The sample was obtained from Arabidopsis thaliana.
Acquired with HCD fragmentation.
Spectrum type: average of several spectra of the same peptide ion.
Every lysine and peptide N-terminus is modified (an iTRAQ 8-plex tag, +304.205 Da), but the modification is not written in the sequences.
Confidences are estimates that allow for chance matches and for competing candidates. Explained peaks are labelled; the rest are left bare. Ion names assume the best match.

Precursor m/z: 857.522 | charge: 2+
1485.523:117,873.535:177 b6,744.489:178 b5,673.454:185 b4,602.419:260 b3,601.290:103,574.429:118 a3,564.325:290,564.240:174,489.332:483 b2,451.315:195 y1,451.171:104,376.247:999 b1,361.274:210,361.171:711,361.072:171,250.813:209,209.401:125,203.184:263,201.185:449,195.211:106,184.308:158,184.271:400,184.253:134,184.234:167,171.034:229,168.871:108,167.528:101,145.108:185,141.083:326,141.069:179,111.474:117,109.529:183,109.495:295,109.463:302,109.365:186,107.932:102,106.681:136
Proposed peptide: ALIAAEYAGVK [confident]
Modifications: only the fixed ones
Monoisotopic mass: 1713.0286 Da
Matched intensity: 29%
Cleavages seen: 7 of 10
Protein match: Probable elongation factor 1-gamma 2 (At1g57720, Q9FVT2)
Protein's organism: Arabidopsis thaliana